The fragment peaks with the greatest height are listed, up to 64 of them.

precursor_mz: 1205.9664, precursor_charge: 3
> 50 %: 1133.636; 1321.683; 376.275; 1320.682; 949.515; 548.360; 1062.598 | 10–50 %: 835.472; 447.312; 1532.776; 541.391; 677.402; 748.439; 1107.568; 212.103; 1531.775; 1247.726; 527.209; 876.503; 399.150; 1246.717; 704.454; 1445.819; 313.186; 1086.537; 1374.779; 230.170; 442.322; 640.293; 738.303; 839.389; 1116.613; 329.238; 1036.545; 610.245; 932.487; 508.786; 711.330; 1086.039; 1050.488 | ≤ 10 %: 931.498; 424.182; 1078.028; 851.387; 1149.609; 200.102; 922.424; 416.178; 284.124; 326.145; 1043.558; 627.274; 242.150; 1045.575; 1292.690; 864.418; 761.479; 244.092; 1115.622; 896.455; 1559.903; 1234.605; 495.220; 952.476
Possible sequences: {"[TMT6plex]-VLVYGDC[Carbamidomethyl]AVNPNPDADQLAQIALNSAETAK[TMT6plex]": "99%"}
Calculated monoisotopic mass: 3614.8656 Da
Error: +3.3 ppm
Share of listed intensity explained: 87%
Bonds covered: 21 of 29
Observed mass: 3614.877 Da
Residues the ladder does not order: C7-A8, V9-N10, P11-N12, P13-L18
Fragment annotation: 200.102 is int(AQ), 212.103 is int(NP), 230.170 is intact tag, 242.150 is int(QL), 244.092 is int(DQ), 284.124 is int(PDA), 313.186 is int(QLA), 326.145 is int(NPN), 329.238 is b1, 376.275 is y1, 399.150 is int(PDAD), 424.182 is int(PNPD), 442.322 is b2, 447.312 is y2, 495.220 is int(PNPDA), 527.209 is int(PDADQ), 541.391 is b3, 548.360 is y3, 610.245 is int(PNPDAD), 640.293 is int(PDADQL), 677.402 is y4, 704.454 is b4, 748.439 is y5, 761.479 is b5, 835.472 is y6, 876.503 is b6, 931.498 is y7-H2O, 932.487 is y7-NH3, 949.515 is y7, 1045.575 is y8-NH3, 1062.598 is y8, 1107.568 is b8, 1115.622 is y9-H2O, 1116.613 is y9-NH3, 1133.636 is y9, 1246.717 is y10, 1247.726 is y10+i, 1292.690 is a10, 1320.682 is b10, 1321.683 is b10+i, 1374.779 is y11, 1445.819 is y12, 1531.775 is b12, 1532.776 is b12+i

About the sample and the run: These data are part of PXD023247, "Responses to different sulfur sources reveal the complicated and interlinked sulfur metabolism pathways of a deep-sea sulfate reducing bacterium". The sample material stems from Oceanidesulfovibrio marinus. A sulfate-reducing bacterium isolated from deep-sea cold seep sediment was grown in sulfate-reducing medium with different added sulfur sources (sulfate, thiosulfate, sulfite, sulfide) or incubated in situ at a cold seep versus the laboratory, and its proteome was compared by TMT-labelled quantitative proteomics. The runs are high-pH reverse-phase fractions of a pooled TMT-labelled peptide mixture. Sample details: run type: fraction series; strain: CS1; material: cells. Proteolysis was carried out with trypsin. Spectra were recorded on Q Exactive Plus using HCD fragmentation.